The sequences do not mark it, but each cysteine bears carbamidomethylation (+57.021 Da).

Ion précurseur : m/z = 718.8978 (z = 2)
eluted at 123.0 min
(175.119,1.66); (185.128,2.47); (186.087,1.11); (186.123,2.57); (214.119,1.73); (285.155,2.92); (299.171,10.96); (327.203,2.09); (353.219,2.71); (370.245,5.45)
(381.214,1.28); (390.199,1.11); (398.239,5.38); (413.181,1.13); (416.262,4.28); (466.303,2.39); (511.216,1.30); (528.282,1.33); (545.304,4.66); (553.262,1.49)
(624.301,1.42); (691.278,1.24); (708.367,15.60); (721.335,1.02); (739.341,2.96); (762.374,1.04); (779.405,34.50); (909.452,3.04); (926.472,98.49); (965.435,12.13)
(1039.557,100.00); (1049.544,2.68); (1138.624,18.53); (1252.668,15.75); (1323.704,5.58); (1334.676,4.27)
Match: LANVLFAYELQR (0.99)
PTMs: none
Organism: Chlamydomonas reinhardtii
Measured neutral mass: 1435.781 Da
Residues the ladder does not order: L10-Q11
Assigned peaks:
175.12,y1
185.13,b2
186.09,internal AN
186.12,internal NV-CO
214.12,internal NV
285.16,internal ANV
299.17,b3
327.20,internal NVL
370.25,a4
381.21,b4-NH3
398.24,b4
416.26,y3
511.22,internal FAYE
528.28,y4-NH3
545.30,y4
708.37,y5
762.37,y6-NH3
779.41,y6
909.45,y7-NH3
926.47,y7
1039.56,y8
1138.62,y9
1252.67,y10
1323.70,y11

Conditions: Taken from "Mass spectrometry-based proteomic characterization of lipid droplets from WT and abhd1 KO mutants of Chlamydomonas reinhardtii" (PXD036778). Sample source (organism): Chlamydomonas reinhardtii. Lipid droplets isolated by sucrose gradient flotation from French-press lysed N-starved cells, detergent and salt washed, trypsin digested, nanoLC-MS/MS on Q Exactive HF, label-free. Conditions of this sample: material: isolated lipid droplets; treatment: nitrogen starvation; genotype: abhd1-1 knockout. Cleavage enzyme: trypsin. The mass spectrometer was Q Exactive HF.